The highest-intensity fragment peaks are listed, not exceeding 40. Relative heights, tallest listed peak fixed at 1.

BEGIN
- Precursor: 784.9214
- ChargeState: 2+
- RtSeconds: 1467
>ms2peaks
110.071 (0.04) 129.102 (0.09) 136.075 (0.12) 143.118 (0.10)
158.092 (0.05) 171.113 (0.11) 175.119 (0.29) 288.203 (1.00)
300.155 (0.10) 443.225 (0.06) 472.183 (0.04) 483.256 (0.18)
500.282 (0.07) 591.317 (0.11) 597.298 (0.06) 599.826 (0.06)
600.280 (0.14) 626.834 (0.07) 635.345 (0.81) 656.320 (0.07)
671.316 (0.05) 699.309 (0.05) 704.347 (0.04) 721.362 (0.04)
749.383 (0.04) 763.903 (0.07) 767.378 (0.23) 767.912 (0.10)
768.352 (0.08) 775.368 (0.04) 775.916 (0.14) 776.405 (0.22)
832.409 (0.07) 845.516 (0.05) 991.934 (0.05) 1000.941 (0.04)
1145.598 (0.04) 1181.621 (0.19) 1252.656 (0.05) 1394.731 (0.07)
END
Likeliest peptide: AVEAPLRQLACNAGR
P(correct): 90%
Other possibilities: none
Modified residues: none
Elemental formula: C65H113N23O20S
Calculated mass: 1567.8253 Da
Explained intensity: 47%
Protein's organism: Akkermansia muciniphila
Order not shown by the fragments: A1-V2, P5-R7, L9-G14
Fragment ions:
mz,ion
635.345,y12 2+
175.119,y1
776.405,prec-NH3 2+
1181.621,y11-NH3
775.916,prec-H2O 2+
171.113,b2
591.317,y11-NH3 2+
300.155,b3
143.118,a2
832.409,y8
626.834,y12-NH3 2+
1394.731,b14
599.826,y11 2+
158.092,y1-NH3
1252.656,y12-NH3
704.347,y7

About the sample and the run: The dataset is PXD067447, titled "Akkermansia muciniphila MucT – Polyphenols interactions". Sample source (organism): Akkermansia muciniphila ATCC BAA-835. Experimental condition: strain: MucT (ATCC BAA-835); material: cells; medium: basal medium; treatment: vehicle control; time: 21 h. The digest was prepared with trypsin. Measured on Orbitrap Exploris 480 (HCD).